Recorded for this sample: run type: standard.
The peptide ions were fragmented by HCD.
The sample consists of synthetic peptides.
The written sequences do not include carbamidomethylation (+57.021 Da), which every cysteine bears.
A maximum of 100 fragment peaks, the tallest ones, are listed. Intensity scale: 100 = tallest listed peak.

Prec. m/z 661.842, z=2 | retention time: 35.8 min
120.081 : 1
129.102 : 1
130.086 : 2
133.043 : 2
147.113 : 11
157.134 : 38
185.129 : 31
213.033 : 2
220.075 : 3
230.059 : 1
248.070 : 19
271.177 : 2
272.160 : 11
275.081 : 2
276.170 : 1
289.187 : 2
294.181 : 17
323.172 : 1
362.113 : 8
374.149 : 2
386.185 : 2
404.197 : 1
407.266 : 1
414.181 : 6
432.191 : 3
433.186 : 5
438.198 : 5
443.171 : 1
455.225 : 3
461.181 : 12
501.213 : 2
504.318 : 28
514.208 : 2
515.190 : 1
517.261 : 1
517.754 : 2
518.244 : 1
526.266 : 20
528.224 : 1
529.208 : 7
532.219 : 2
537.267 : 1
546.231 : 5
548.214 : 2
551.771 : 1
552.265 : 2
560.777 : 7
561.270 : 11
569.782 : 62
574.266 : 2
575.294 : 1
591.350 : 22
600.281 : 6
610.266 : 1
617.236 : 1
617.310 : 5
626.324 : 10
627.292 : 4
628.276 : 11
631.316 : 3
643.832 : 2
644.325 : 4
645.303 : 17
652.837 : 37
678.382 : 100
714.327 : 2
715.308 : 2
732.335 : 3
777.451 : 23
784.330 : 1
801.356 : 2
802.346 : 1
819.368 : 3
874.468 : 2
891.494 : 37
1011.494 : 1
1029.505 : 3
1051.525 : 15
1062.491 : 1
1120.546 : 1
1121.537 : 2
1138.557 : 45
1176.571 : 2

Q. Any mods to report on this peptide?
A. No reportable modification.

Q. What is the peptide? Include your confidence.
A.
1. ALSCNVSSPIFK (99%)

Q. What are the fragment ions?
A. 147.11: y1, 294.18: y2, 407.27: y3, 504.32: y4, 591.35: y5, 678.38: y6, 777.45: y7, 891.49: y8, 1051.53: y9, 526.27: y9^2, 1138.56: y10, 569.78: y10^2, 626.32: y11^2, 185.13: b2, 272.16: b3, 432.19: b4, 546.23: b5, 645.30: b6, 732.34: b7, 819.37: b8, 1029.51: b10, 1176.57: b11, 129.10: y1-18, 130.09: y1-17, 276.17: y2-18, 874.47: y8-17, 517.26: y9-18^2, 517.75: y9-17^2, 1120.55: y10-18, 1121.54: y10-17, 560.78: y10-18^2, 561.27: y10-17^2, 414.18: b4-18, 528.22: b5-18, 529.21: b5-17, 627.29: b6-18, 628.28: b6-17, 714.33: b7-18, 715.31: b7-17, 801.36: b8-18, 802.35: b8-17, 1011.49: b10-18, 157.13: a2, 404.20: a4, 617.31: a6, 652.84: precursor-18^2, 220.08: int. SC-28, 230.06: int. SC-18, 248.07: int. SC, 275.08: int. CN, 362.11: int. SCN, 374.15: int. CNV, 461.18: int. SCNV, 120.08: imm. F, 133.04: imm. C(cam)

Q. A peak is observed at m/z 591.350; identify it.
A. That peak, m/z 591.350, is y5: the last 5 residues (SPIFK), charge 1+.